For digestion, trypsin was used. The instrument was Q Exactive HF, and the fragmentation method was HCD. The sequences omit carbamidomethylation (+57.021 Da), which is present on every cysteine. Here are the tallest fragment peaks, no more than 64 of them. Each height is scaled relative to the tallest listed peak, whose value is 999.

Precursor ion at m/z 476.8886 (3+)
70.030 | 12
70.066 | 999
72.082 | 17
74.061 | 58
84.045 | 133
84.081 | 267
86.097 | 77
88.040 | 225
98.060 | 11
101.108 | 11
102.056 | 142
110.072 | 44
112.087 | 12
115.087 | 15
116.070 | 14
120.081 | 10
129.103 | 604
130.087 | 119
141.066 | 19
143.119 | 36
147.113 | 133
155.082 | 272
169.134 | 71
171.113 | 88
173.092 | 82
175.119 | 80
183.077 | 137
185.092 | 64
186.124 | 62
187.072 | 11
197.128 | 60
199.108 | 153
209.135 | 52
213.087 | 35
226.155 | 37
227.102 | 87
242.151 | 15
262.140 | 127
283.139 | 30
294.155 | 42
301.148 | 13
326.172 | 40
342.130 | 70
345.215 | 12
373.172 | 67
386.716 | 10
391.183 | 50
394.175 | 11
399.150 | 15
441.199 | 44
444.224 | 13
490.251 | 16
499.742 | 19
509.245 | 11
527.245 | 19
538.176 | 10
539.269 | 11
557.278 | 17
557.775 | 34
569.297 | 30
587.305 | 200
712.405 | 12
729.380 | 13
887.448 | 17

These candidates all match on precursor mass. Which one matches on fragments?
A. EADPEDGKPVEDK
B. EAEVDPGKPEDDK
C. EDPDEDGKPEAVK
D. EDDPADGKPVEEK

Final answer: A, EADPEDGKPVEDK.

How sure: 0.99
Peaks accounted for: {"y1": 147.113, "y1^2+": 74.061, "y2": 262.140, "y3": 391.183, "y4": 490.251, "y5": 587.305, "y5^2+": 294.155, "y7^2+": 386.716, "y8": 887.448, "y8^2+": 444.224, "y10^2+": 557.278, "y1-H2O": 129.103, "y1-NH3": 130.087, "y3-H2O": 373.172, "y5-H2O": 569.297, "y9-H2O^2+": 499.742, "b2-H2O": 183.077, "a1": 102.056, "a2": 173.092, "PV-CO internal": 169.134, "DP-CO internal": 185.092, "GK internal": 186.124, "AD internal": 187.072, "PV internal": 197.128, "PE-CO internal": 199.108, "DP internal": 213.087, "KP internal": 226.155, "PE internal": 227.102, "PVE internal": 326.172, "DPE internal": 342.130, "PEDG internal": 399.150, "PVED internal": 441.199, "PEDGK internal": 527.245, "immonium P": 70.066, "immonium V": 72.082, "immonium E-H2O": 84.045, "immonium K-NH3": 84.081, "immonium D": 88.040, "immonium K": 101.108}